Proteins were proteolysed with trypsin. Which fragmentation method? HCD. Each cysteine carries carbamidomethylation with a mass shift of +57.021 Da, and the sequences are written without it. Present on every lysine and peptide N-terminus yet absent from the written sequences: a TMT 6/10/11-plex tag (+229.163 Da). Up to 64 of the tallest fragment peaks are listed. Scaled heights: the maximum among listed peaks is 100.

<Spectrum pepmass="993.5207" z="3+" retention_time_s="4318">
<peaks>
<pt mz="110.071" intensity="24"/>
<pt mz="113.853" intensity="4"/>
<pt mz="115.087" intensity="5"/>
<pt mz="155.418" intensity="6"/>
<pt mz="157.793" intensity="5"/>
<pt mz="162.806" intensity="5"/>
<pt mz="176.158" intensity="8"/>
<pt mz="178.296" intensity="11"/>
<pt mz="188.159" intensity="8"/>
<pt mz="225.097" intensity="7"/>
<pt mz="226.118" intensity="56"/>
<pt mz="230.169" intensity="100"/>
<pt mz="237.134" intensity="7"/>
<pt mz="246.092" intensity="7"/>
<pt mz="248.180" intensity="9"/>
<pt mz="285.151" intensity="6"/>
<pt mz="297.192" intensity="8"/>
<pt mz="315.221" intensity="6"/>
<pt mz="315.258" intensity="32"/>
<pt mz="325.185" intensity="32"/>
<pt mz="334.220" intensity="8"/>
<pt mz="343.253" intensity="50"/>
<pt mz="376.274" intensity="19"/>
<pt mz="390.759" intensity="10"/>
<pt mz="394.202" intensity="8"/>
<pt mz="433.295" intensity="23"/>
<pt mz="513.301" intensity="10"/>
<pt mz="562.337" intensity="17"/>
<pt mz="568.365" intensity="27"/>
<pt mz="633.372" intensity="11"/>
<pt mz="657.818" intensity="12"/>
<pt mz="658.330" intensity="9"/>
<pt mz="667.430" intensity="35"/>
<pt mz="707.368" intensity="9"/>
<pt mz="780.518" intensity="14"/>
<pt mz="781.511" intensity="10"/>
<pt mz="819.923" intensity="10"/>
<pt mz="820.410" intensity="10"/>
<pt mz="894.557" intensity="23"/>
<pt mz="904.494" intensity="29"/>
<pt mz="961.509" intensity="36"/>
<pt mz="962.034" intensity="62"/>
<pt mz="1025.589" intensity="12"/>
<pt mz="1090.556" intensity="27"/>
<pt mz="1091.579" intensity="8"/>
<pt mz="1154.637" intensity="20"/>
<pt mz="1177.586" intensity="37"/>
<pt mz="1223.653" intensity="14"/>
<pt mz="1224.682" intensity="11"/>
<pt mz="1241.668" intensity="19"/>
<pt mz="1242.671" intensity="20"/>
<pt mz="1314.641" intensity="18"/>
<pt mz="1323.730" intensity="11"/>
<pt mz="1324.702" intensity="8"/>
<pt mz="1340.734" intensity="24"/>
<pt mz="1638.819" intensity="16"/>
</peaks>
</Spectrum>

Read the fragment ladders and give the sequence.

Precursor m/z 993.5207, charge 3+, neutral mass 2977.540 Da.

Start at 19.018 (water plus a proton) and follow the y series from the C-terminus:
y1 376.274: +357.256 = K(+229.16)
y2 433.295: +57.021 = G
y3 562.337: +129.042 = E
y4 633.372: +71.035 = A
y ion 904.494: +271.122 = possibly D + R
y ion 961.509: +57.015 = G
y ion 1090.556: +129.047 = E
y ion 1177.586: +87.030 = S
y ion 1314.641: +137.055 = H
y ion 1638.819: +324.178 = a gap, left open
Subtracting the last y ion from MH+: 1339.73 = a gap, left open

The b ions, taken from the N-terminus, build up from a proton (1.007):
b1 343.253: +342.246 = L/I with the terminal +229.16
b3 568.365: +225.112 = possibly P + Q
b4 667.430: +99.065 = V
b5 780.518: +113.088 = L/I
b6 894.557: +114.039 = N
b7 1025.589: +131.032 = M
b8 1154.637: +129.048 = E
b9 1241.668: +87.031 = S
b10 1340.734: +99.066 = V

Sequence with mass gaps: L[225.112]VLNMESV[324.178]HSEG[271.122]AEGK. L stands for leucine or isoleucine, which have the same mass.

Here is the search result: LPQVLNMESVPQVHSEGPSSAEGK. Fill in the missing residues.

225.112: PQ, 225.111 by calculation
324.178: PQV, 324.180 by calculation
271.122: PSS, 271.117 by calculation
The whole peptide comes to 2977.558 Da, against 2977.540 measured.

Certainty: 90%
Matched peaks:
cleaved tag	230.169
internal PQ	226.118
b(1)	343.253
y(10)	1177.586
y(8)	961.509
b(4)	667.430
a(1)	315.258
internal PQV	325.185
y(7)	904.494
b(3)	568.365
y(9)	1090.556
Imm-H	110.071
b(10)	1340.734
b(6)	894.557
y(2)	433.295
b(9) isotope	1242.671
b(8)	1154.637
y(1)	376.274
b(9)	1241.668
y(11)	1314.641
y(3)	562.337
y(14)	1638.819
b(9)-H2O	1223.653
b(5)	780.518
b(7)	1025.589
y(11)++	657.818
y(4)	633.372
internal NM	246.092
internal HS	225.097
internal VH	237.134